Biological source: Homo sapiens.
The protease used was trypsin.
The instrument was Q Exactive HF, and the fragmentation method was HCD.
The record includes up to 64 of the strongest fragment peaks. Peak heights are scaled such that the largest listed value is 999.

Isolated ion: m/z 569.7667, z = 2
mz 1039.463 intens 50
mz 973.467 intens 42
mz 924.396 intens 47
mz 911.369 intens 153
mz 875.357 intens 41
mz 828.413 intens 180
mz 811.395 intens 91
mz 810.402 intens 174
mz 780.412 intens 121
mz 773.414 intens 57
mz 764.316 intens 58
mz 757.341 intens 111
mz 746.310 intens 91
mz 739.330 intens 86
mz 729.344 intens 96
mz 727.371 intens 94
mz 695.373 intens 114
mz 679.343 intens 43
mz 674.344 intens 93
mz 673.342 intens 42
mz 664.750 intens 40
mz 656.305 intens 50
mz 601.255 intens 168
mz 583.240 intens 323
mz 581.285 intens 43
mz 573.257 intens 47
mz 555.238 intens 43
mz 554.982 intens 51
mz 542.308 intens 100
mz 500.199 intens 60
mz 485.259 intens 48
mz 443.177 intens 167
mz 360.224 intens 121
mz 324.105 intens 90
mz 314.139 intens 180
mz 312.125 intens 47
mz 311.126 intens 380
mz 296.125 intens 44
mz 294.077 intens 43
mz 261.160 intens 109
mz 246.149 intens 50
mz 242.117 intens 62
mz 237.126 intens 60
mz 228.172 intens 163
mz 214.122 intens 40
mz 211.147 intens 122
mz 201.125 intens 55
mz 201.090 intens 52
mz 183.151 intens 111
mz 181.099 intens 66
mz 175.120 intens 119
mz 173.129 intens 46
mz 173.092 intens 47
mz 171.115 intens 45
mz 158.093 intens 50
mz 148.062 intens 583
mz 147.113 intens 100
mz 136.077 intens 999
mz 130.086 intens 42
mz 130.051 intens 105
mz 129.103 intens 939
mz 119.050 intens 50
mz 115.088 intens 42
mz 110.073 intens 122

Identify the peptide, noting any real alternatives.
VKPTDEGTYE
Confidence: 99%

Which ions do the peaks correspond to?
130.051,y1-18
136.077,immonium Y
148.062,y1
211.147,b2-17
228.172,b2
296.125,int PTD-18
311.126,y2
314.139,int PTD
443.177,int PTDE
500.199,int PTDEG
727.371,b7
810.402,b8-18
811.395,b8-17
828.413,b8
911.369,y8
973.467,b9-18
1039.463,y9